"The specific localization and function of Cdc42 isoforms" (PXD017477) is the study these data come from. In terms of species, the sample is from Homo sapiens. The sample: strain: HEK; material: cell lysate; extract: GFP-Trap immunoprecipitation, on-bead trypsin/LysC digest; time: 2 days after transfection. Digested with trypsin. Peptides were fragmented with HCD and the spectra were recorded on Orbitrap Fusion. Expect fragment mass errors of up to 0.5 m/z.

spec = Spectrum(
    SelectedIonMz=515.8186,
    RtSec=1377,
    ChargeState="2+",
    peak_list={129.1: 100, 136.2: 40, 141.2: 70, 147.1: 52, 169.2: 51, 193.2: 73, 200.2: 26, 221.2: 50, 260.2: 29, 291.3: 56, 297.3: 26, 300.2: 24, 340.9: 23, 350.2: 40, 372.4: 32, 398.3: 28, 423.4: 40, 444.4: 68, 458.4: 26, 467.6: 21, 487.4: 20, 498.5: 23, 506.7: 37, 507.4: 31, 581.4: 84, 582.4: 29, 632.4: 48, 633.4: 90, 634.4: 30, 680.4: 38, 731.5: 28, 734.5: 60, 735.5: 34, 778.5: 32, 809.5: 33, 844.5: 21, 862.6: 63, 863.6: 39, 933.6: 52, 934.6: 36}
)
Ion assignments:
- y1 +K, 147.1
- y2 +L, 260.2
- y3 +Y, 423.4
- y5 +PI, 633.4
- y6 +T, 734.5
- y7 +K, 862.6
- y8 +A, 933.6
- y8^2, 467.6
- b2 +PA, 169.2
- b3 +K, 297.3
- b4 +T, 398.3
- y1-18, 129.1
- y7-18, 844.5
- y8-18^2, 458.4
- a2, 141.2
- parent-18^2, 506.7
- Y immonium, 136.2
- y5 iso1, 634.4
- y6 iso1, 735.5
- y7 iso1, 863.6
- y8 iso1, 934.6
Candidates:
- PAKTPIYLK (almost certain)
Elemental formula: C50H83N11O12
Calculated monoisotopic mass: 1029.6223 Da
Precursor mass error: +0.4 ppm
Bonds covered: 7 of 8
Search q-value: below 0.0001
Source protein: Cdc42 effector protein 3 (CDC42EP3, Q9UKI2)
Residues the ladder does not order: P5-I6